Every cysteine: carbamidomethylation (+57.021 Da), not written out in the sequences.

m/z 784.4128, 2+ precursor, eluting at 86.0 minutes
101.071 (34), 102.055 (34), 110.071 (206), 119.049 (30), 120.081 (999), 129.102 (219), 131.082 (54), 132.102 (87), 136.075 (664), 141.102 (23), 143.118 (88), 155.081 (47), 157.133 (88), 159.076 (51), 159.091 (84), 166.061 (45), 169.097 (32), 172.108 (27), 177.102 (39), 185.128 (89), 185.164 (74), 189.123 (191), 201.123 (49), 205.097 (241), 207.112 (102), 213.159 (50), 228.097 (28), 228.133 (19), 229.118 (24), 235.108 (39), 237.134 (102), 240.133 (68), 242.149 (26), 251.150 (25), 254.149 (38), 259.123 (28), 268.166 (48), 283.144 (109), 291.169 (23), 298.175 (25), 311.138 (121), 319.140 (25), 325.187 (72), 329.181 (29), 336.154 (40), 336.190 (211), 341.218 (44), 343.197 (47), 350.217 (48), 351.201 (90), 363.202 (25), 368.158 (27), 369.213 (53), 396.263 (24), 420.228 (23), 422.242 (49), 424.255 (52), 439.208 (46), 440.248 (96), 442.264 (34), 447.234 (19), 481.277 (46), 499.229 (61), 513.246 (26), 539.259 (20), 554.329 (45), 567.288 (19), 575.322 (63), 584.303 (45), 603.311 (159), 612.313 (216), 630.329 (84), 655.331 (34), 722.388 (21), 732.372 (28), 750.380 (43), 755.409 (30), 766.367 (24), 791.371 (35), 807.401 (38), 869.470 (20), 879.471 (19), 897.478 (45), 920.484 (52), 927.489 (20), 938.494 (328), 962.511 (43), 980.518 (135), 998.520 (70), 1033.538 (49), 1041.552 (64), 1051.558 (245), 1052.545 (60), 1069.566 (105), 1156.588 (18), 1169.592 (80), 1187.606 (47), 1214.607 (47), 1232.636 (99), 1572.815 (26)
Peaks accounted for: 120.081 (Imm-F) | 136.075 (Imm-Y) | 938.494 (y9) | 1051.558 (b12-18) | 205.097 (internal FG) | 612.313 (b7-18) | 336.190 (y3) | 189.123 (y2) | 603.311 (internal PGLTAY) | 980.518 (b11-18) | 311.138 (internal YF) | 283.144 (internal YF-28) | 1069.566 (b12) | 207.112 (internal AY-28) | 1232.636 (b13) | 440.248 (internal PGLTA) | 185.128 (b2) | 157.133 (a2) | 132.102 (y1) | 630.329 (b7) | 325.187 (b4-18) | 998.520 (b11) | 131.082 (internal GT-28) | 369.213 (internal PGLT) | 920.484 (y9-18) | 424.255 (b5-18) | 159.076 (internal GT) | 201.123 (internal TV) | 268.166 (internal PGL) | 155.081 (internal PG) | 343.197 (b4) | 1214.607 (b13-18) | 481.277 (b6-18) | 897.478 (b10) | 336.154 (internal TAY) | 177.102 (internal FG-28) | 235.108 (internal AY) | 442.264 (b5) | 368.158 (internal YFG) | 242.149 (b3) | 879.471 (b10-18)
Possible sequences:
* ALGTVGMPGLTAYFGL - 99%
PTMs: none
Calculated monoisotopic mass: 1566.8116 Da
Mass error: -0.4 ppm
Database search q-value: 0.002
Species: Mus musculus
Order not fixed by the main ion series: A1-L2, G6-M7, P8-L10

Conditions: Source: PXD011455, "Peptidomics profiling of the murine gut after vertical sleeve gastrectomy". The sample is from Mus musculus. The study asks whether raised plasma GLP-1 and PYY after bariatric surgery come from changes in gut hormone production. Peptides were profiled in stomach, intestinal regions and pancreas of mice after vertical sleeve gastrectomy or sham surgery. The sample: extract: 80% acetonitrile supernatant, HLB solid phase extraction, reduced and alkylated peptides. Take into account that no protease digestion was applied to these peptides. The instrument was Q Exactive.